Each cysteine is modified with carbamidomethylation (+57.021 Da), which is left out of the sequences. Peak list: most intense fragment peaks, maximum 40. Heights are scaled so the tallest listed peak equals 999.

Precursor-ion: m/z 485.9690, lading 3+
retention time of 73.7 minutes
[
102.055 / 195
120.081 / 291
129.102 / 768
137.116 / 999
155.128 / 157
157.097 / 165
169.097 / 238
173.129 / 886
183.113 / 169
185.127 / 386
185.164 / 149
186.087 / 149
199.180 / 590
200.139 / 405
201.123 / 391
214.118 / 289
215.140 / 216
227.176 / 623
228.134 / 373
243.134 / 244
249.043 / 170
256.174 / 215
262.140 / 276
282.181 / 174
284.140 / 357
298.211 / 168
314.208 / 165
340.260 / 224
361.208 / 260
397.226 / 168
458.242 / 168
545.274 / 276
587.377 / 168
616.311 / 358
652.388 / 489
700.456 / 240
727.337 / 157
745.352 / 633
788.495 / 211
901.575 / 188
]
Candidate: VNLEVIK[Label:13C(6)15N(2)]PWITK[Label:13C(6)15N(2)] - 85%
Mods: a heavy SILAC label on K7 and a heavy SILAC label on K12 | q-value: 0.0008 | From protein: Serine/arginine repetitive matrix protein 1 (SRRM1, Q8IYB3) | Location: 43-54 | Taxon: Homo sapiens | Observed mass: 1454.885 Da | Order not shown by the fragments: V1-N2, L3-I6, W9-I10
Ions assigned: 155.128 y(1), 256.174 y(2), 652.388 y(5), 788.495 y(6), 214.118 b(2), 901.575 b(8), 137.116 y(1)-H2O, 102.055 Imm-E

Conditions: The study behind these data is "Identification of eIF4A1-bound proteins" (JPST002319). The material is from Homo sapiens. Proteolysis was carried out with trypsin. Acquired on Q Exactive.